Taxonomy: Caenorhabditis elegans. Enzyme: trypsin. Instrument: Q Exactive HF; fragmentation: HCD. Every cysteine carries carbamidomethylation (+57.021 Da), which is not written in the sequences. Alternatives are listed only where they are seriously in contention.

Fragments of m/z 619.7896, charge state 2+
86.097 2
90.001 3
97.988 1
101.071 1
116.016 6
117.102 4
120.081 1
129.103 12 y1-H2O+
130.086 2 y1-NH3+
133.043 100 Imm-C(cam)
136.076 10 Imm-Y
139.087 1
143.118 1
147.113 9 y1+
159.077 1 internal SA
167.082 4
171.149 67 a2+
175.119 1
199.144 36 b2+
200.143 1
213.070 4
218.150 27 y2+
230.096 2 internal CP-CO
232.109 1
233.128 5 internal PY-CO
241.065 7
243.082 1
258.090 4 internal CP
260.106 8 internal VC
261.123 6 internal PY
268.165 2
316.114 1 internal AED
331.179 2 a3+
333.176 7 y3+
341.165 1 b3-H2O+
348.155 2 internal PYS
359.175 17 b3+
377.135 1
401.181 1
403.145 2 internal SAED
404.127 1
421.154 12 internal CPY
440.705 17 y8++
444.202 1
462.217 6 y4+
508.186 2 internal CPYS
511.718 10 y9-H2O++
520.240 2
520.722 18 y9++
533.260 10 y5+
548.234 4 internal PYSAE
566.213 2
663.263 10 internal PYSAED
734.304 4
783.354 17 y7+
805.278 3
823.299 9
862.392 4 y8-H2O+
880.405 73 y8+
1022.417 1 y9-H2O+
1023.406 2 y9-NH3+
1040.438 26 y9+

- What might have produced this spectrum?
  #1 VVCPYSAEDAK	99%